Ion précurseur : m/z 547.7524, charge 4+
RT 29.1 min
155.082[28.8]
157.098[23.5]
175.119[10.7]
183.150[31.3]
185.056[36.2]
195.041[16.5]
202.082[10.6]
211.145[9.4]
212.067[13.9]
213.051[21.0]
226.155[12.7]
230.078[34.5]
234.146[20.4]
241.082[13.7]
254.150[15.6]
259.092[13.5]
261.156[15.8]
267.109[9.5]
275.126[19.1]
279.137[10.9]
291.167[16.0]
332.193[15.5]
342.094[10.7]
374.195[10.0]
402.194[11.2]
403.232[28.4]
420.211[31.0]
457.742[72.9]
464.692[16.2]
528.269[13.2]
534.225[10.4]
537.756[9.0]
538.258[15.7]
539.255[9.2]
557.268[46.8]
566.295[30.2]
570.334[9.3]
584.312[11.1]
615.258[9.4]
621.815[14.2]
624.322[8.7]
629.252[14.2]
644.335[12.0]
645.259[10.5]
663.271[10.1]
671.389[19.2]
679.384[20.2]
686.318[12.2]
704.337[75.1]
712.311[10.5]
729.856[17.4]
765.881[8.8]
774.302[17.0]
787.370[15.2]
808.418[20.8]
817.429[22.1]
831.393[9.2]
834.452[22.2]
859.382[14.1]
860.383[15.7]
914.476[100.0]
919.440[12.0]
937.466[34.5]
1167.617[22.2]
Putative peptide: DNEEC[Carbamidomethyl]VHHPGVPIFHEGSK, secure, 99%
PTMs: carbamidomethylation on C5
Monoisotopic mass: 2186.9804 Da
Explained intensity: 59%
Cleavages seen: 9 of 18
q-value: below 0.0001
Protein: CORD and CS domain-containing protein (FUG_LOCUS257655, A0A2H3GCF7)
Organism: Gibberella zeae
Order not fixed by the main ion series: D1-N2, E3-H8, P9-V11, S18-K19
Fragment assignments:
155.082[28.8] int(PG)
157.098[23.5] int(GV)
175.119[10.7] unassigned
183.150[31.3] int(PI-CO)
185.056[36.2] unassigned
195.041[16.5] unassigned
202.082[10.6] a2
211.145[9.4] int(PI)
212.067[13.9] b2-H2O
213.051[21.0] b2-NH3
226.155[12.7] unassigned
230.078[34.5] b2
234.146[20.4] y2
241.082[13.7] int(EE-H2O)
254.150[15.6] int(PGV)
259.092[13.5] int(EE)
261.156[15.8] unassigned
267.109[9.5] int(HE)
275.126[19.1] int(HH)
279.137[10.9] y5^2+
291.167[16.0] y3
332.193[15.5] unassigned
342.094[10.7] b3-NH3
374.195[10.0] int(VHH)
402.194[11.2] y4-H2O
403.232[28.4] unassigned
420.211[31.0] y4
457.742[72.9] y8^2+
464.692[16.2] unassigned
528.269[13.2] unassigned
534.225[10.4] int(C[Carbamidomethyl]VHH)
537.756[9.0] unassigned
538.258[15.7] unassigned
539.255[9.2] y5-H2O
557.268[46.8] y5
566.295[30.2] unassigned
570.334[9.3] unassigned
584.312[11.1] y11^2+
615.258[9.4] unassigned
621.815[14.2] unassigned
624.322[8.7] unassigned
629.252[14.2] b11-NH3^2+
644.335[12.0] y12-NH3^2+
645.259[10.5] unassigned
663.271[10.1] unassigned
671.389[19.2] unassigned
679.384[20.2] unassigned
686.318[12.2] unassigned
704.337[75.1] y6
712.311[10.5] unassigned
729.856[17.4] unassigned
765.881[8.8] unassigned
774.302[17.0] unassigned
787.370[15.2] unassigned
808.418[20.8] unassigned
817.429[22.1] y7
831.393[9.2] unassigned
834.452[22.2] unassigned
859.382[14.1] unassigned
860.383[15.7] unassigned
914.476[100.0] y8
919.440[12.0] unassigned
937.466[34.5] unassigned
1167.617[22.2] y11

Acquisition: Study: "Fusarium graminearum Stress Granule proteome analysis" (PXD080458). Sampled organism(s): Fusarium graminearum. Recorded for this sample: extract: stress granule-enriched fraction. Digest: trypsin. Instrument for these spectra: Q Exactive.